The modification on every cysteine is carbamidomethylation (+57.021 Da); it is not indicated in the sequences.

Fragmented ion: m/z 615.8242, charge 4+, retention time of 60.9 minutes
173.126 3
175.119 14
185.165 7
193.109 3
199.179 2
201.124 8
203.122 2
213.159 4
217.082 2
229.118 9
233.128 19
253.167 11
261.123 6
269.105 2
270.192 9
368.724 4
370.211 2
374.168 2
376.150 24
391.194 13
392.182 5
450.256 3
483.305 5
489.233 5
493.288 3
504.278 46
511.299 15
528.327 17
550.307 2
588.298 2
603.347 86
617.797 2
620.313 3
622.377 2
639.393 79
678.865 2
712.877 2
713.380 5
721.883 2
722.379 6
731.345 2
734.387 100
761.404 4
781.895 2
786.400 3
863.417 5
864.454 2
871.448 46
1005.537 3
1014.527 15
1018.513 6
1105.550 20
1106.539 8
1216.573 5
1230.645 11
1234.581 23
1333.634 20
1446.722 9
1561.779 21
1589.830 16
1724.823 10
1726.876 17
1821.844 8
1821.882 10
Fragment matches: y1 +R 175.119 | y3 +SE 391.194 | y4 +I 504.278 | y5 +V 603.347 | y6 +M 734.387 | y7 +H 871.448 | y8 +F 1018.513 | y9 +S 1105.550 | y10 +E 1234.581 | y10²⁺ 617.797 | y11 +V 1333.634 | y12 +L 1446.722 | y13 +D 1561.779 | y14 +Y 1724.823 | y15 +P 1821.882 | b2 +LR 270.192 | b5 +GPS 511.299 | b6 +K 639.393 | b7²⁺ +P 368.724 | b8²⁺ +Y 450.256 | b9 +D 1014.527 | b13²⁺ 721.883 | b14 +F 1589.830 | b15 +H 1726.876 | y3-NH3 374.168 | y10-H2O 1216.573 | b2-NH3 253.167 | b5-H2O 493.288 | b6-NH3 622.377 | b13-H2O²⁺ 712.877 | b13-NH3²⁺ 713.380 | b14-H2O²⁺ 786.400 | a5 483.305 | prec²⁺ 1230.645 | int. LV-CO 185.165 | int. IS 201.124 | int. LV 213.159 | int. ES 217.082 | int. DL 229.118 | int. PY-CO 233.128 | int. PY 261.123 | int. HM 269.105 | int. GPSK 370.211 | int. PYD 376.150 | int. YDL 392.182 | int. PYDL 489.233 | int. PYDLV 588.298
ID: LRGPSKPYDLVESFHMVISER [99%]
Chemical formula: C110H174N30O32S
Explained intensity: 91%
Bond coverage: 16 of 20
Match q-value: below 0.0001
Protein match: Adenosine deaminase domain-containing protein (SMACR_07113, A0A8S8ZWW9)
Residues: 80-100
Taxon: Sordaria macrospora
Measured neutral mass: 2459.268 Da
Order taken from the database: L1-R2, G3-S5, S19-E20

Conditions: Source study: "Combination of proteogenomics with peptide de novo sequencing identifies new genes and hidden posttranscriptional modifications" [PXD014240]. Source species: Sordaria macrospora. Experimental condition: strain: R19027 (wild type); genotype: wild type; genome: PRJNA391581; material: mycelium; time: 7 days; medium: BMM liquid medium; method: trypsin digestion, pH 8. Digestion: trypsin.